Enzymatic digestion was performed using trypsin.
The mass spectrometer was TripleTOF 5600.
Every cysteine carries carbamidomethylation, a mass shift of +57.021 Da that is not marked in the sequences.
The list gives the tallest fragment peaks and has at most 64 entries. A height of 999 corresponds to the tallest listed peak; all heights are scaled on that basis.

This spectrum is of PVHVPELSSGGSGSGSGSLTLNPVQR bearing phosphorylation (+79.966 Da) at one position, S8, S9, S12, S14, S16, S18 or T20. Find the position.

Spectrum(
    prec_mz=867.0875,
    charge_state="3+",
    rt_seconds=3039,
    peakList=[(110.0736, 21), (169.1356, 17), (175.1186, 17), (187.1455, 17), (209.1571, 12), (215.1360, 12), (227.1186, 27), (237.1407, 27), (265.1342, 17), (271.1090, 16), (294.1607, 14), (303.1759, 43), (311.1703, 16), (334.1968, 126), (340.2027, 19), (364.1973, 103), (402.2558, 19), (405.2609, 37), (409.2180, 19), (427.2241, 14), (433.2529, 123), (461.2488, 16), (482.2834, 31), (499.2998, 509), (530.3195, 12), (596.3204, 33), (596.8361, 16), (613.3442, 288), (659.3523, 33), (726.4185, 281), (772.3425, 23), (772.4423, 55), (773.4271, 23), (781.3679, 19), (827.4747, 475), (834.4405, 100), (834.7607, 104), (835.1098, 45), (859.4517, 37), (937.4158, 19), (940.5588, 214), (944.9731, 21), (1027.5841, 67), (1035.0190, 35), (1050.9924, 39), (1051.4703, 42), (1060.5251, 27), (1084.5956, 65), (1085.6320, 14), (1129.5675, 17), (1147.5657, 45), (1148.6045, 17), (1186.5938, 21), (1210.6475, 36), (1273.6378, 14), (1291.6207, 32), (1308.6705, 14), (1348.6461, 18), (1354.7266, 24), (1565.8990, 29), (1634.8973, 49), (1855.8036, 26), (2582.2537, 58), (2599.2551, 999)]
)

The modification must be on S16, not on S14, to fit b14 at 1291.6207 and b15 at 1348.6461. The fragment evidence, y9 at 1027.5841 and y10 at 1084.5956, agrees with S16 but not with S18. The signal assigned to b12 at 1147.5657, b14 at 1291.6207 and b15 at 1348.6461 is compatible with S16 and not with S12. Site: S16. Peptide: PVHVPELSSGGSGSGS[Phospho]GSLTLNPVQR.

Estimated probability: 99%
Peak assignments:
110.07	imm. H
169.14	a2
175.12	y1
215.14	internal LT
303.18	y2
311.17	internal NPV
405.26	a4
433.25	b4
499.30	y4
596.32	y5-NH3
613.34	y5
659.35	b6
726.42	y6
772.44	b7
781.37	b18-H3PO4++
827.47	y7
834.44	precursor-H3PO4+++
859.45	b8
937.42	b20++
940.56	y8
944.97	b21-H3PO4++
1027.58	y9
1035.02	y22-H3PO4++
1050.99	b22++
1060.53	b11
1084.60	y10
1129.57	b12-H2O
1147.57	b12
1186.59	b13-H2O
1210.65	y12-H3PO4
1273.64	b14-H2O
1291.62	b14
1348.65	b15
1354.73	y14-H3PO4
1855.80	b20-H2O
2599.26	precursor